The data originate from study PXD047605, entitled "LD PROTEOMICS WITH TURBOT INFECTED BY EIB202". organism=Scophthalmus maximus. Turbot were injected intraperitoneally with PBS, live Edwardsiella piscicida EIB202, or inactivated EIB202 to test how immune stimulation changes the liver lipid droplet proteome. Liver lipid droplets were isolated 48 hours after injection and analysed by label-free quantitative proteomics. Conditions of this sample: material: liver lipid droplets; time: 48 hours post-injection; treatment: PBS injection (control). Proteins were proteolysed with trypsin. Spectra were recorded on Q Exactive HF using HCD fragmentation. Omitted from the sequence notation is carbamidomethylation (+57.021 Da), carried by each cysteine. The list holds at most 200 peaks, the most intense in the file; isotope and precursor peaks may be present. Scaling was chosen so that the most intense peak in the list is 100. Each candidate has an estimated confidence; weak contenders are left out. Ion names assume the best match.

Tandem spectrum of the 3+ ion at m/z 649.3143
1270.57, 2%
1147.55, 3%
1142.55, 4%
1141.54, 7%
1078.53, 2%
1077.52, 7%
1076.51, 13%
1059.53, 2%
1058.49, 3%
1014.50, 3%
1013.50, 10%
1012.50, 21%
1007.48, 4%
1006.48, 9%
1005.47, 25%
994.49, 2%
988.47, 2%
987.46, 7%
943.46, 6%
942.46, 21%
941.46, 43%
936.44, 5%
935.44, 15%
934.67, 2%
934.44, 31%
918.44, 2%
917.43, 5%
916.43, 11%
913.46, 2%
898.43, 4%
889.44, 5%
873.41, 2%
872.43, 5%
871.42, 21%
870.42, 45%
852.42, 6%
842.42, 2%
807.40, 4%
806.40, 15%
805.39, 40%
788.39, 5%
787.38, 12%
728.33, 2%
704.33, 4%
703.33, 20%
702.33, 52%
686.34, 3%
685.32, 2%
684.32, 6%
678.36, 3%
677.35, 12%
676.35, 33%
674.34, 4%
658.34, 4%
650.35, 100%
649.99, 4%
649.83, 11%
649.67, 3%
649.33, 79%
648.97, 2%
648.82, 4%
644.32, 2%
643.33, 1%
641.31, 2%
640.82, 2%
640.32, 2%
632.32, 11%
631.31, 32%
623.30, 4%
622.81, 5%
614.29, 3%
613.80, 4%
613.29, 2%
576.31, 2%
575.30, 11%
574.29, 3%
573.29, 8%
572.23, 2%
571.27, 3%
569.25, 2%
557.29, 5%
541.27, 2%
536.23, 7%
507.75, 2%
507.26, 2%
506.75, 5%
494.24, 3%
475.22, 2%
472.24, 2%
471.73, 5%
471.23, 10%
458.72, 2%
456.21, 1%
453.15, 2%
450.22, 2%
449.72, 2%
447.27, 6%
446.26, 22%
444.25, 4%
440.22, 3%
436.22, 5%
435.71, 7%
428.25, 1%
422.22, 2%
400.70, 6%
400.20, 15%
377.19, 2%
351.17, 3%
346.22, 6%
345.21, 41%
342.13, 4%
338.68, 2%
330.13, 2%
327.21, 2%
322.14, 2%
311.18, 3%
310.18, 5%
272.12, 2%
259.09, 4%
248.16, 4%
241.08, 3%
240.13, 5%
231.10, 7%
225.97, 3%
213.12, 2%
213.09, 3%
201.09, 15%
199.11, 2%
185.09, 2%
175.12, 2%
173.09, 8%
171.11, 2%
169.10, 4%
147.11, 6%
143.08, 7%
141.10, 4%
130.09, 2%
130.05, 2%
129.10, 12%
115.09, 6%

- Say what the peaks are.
  - y1, 147.11
- y2, 248.16
- y3, 345.21
- y4, 446.26
- y5, 575.30
- y6, 676.35
- y6++, 338.68
- y7, 805.39
- y8, 934.44
- y9, 1005.47
- y10, 1076.51
- y11, 1147.55
- y12++, 622.81
- b3++, 173.09
- b4, 444.25
- b5, 573.29
- b6, 702.33
- b7++, 400.20
- b8, 870.42
- b8++, 435.71
- b9, 941.46
- b9++, 471.23
- b10, 1012.50
- b10++, 506.75
- b11, 1141.54
- b11++, 571.27
- b12, 1270.57
- y1-H2O, 129.10
- y1-NH3, 130.09
- y3-H2O, 327.21
- y4-H2O, 428.25
- y5-H2O, 557.29
- y6-H2O, 658.34
- y7-H2O, 787.38
- y8-H2O, 916.43
- y8-H2O++, 458.72
- y9-H2O, 987.46
- y9-H2O++, 494.24
- y10-H2O, 1058.49
- y12-H2O++, 613.80
- y12-NH3++, 614.29
- b2-NH3, 199.11
- b6-H2O, 684.32
- b8-H2O, 852.42
- b10-H2O, 994.49
- a9, 913.46
- int AA-CO, 115.09
- int PA-CO, 141.10
- int AA, 143.08
- int PA, 169.10
- int AE, 201.09
- int ET-H2O, 213.09
- int ET, 231.10
- int PAA, 240.13
- int EE-H2O, 241.08
- int EE, 259.09
- int AAE, 272.12
- int AEE, 330.13
- int PAAAE, 440.22
- y3 isotope, 346.22
- b7++ isotope, 400.70
- b8++ isotope, 436.22
- y4 isotope, 447.27
- b9++ isotope, 471.73
- b10++ isotope, 507.26
- b5 isotope, 574.29
- y5 isotope, 576.31
- y6 isotope, 677.35
- y6 2nd isotope, 678.36
- b6-H2O isotope, 685.32
- b6 isotope, 703.33
- b6 2nd isotope, 704.33
- y7-H2O isotope, 788.39
- y7 isotope, 806.40
- y7 2nd isotope, 807.40
- b8 isotope, 871.42
- b8 2nd isotope, 872.43
- y8-H2O isotope, 917.43
- y8-H2O 2nd isotope, 918.44
- y8 isotope, 935.44
- y8 2nd isotope, 936.44
- b9 isotope, 942.46
- b9 2nd isotope, 943.46
- y9 isotope, 1006.48
- y9 2nd isotope, 1007.48
- b10 isotope, 1013.50
- b10 2nd isotope, 1014.50
- y10 isotope, 1077.52
- y10 2nd isotope, 1078.53
- b11 isotope, 1142.55

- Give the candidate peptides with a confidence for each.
  KSEVEEPAAAEETETPTK
How sure: 0.99

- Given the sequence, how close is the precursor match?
  m/z (calc) = 649.3127; error = +2.4 ppm.